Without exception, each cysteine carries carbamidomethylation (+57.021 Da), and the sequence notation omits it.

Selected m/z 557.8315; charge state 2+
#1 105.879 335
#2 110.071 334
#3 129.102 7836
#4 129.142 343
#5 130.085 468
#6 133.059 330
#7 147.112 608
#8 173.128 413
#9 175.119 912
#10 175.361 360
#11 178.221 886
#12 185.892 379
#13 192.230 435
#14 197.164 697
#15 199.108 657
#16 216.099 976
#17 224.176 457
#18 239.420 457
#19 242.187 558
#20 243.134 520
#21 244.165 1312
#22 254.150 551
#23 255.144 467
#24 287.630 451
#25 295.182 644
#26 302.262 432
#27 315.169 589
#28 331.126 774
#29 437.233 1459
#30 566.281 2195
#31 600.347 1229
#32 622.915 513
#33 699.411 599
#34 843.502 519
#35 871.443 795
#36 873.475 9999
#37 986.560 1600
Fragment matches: 175.12 (y1), 600.35 (y6), 699.41 (y7), 873.48 (y9), 986.56 (y10), 242.19 (b2), 843.50 (b9), 255.14 (y2-NH3), 224.18 (b2-H2O), 216.10 (int GSA)
Peptide matches:
* KISSVGSALPR	99%
Mods: none; Formula: C48H87N15O15; Mass error: -1.9 ppm; Intensity explained: 41%; Backbone bonds with an ion: 6 of 10; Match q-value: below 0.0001; Protein match: Type 2 phosphatidylinositol 4,5-bisphosphate 4-phosphatase (PIP4P2, Q8N4L2); Species: Homo sapiens; Neutral mass: 1113.648 Da; Order taken from the database: G6-L9

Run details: Organism: Homo sapiens. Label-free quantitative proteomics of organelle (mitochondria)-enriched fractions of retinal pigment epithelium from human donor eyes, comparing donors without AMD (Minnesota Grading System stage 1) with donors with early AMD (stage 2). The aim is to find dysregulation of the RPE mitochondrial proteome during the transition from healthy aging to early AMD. The proteins were cleaved with trypsin. For these measurements the instrument was Orbitrap Fusion Lumos.